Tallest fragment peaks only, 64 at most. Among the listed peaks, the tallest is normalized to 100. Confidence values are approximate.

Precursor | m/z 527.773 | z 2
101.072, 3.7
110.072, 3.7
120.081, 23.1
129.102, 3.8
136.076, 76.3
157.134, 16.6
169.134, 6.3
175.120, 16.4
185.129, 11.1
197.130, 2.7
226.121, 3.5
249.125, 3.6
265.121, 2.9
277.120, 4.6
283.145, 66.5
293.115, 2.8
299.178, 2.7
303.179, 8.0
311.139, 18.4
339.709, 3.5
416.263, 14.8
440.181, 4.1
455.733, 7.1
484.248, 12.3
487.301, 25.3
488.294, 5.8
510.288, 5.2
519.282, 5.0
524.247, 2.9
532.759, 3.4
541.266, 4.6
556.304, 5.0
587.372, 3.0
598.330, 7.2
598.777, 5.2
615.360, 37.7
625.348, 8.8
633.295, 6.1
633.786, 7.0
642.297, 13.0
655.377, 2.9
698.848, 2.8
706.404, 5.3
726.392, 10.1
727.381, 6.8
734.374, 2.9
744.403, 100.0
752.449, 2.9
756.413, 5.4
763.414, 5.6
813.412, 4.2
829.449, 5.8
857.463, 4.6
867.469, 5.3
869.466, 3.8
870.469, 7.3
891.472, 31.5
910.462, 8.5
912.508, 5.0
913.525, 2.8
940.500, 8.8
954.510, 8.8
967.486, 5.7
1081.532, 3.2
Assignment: YFEQALQR
Reliability: near certain, 99%
Modified residues: none
Calculated monoisotopic mass: 1053.5243 Da
Explained intensity: 68%
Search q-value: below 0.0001
From protein: TPR/GGDEF domain protein (DVU_2763, Q727U1)
Species: Nitratidesulfovibrio vulgaris
Measured neutral mass: 1053.531 Da
Stretches of unproven order: none
Assignments: 101.072 = immonium Q | 120.081 = immonium F | 136.076 = immonium Y | 157.134 = AL-CO internal | 175.120 = y1 | 185.129 = AL internal | 249.125 = FE-CO internal | 277.120 = FE internal | 283.145 = a2 | 303.179 = y2 | 311.139 = b2 | 416.263 = y3 | 440.181 = b3 | 487.301 = y4 | 598.330 = y5-NH3 | 615.360 = y5 | 726.392 = y6-H2O | 727.381 = y6-NH3 | 744.403 = y6 | 891.472 = y7

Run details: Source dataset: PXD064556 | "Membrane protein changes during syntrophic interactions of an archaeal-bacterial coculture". Species listed for the study: Nitratidesulfovibrio vulgaris str. Hildenborough and Methanococcus maripaludis S2. Sample conditions: material: whole cells; medium: CCMA medium, anaerobic, 37 °C; time: stationary phase. The digest was prepared with trypsin. MS2 spectra: HCD, acquired on Orbitrap Exploris 480.